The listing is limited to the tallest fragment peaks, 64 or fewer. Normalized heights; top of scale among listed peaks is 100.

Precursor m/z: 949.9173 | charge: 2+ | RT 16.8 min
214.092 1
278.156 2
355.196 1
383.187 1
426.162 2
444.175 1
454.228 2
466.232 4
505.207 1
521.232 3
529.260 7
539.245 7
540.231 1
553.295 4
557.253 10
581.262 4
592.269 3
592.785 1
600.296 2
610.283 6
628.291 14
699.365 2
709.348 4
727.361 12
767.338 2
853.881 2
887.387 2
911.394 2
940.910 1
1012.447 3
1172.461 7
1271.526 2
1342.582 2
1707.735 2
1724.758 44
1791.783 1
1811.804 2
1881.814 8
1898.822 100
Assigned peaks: 278.156 = y2, 466.232 = y4, 581.262 = y5, 767.338 = y6, 911.394 = y8, 1012.447 = y9, 1172.461 = y10, 1271.526 = y11, 1342.582 = y12, 1724.758 = y16, 1811.804 = y17, 444.175 = b5, 557.253 = b6, 628.291 = b7, 727.361 = b8, 887.387 = b9, 1707.735 = y16-NH3, 853.881 = y16-H2O++, 426.162 = b5-H2O, 539.245 = b6-H2O, 610.283 = b7-H2O, 709.348 = b8-H2O, 529.260 = a6, 600.296 = a7, 699.365 = a8, 940.910 = parent-H2O++, 1898.822 = parent, 454.228 = int(PDGLA), 553.295 = int(PDGLAV)
Top hit: SSPDGLAVC[Carbamidomethyl]TGSWDSTMK
Probability: 0.99
Cleavages seen: 12 of 17
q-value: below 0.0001
Observed mass: 1897.820 Da

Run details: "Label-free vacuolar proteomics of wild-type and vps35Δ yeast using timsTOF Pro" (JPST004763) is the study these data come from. The sample was prepared from Saccharomyces cerevisiae. Vacuoles were isolated from wild-type and vps35 deletion Saccharomyces cerevisiae grown to stationary phase and analysed by label-free proteomics. The aim was to identify retromer cargoes that accumulate in vacuoles when the retromer subunit Vps35 is missing. Sample conditions: strain: BY4741; material: isolated vacuoles; genotype: vps35 deletion; time: stationary phase. Protease for the digest: trypsin. Analysis was carried out on timsTOF Pro.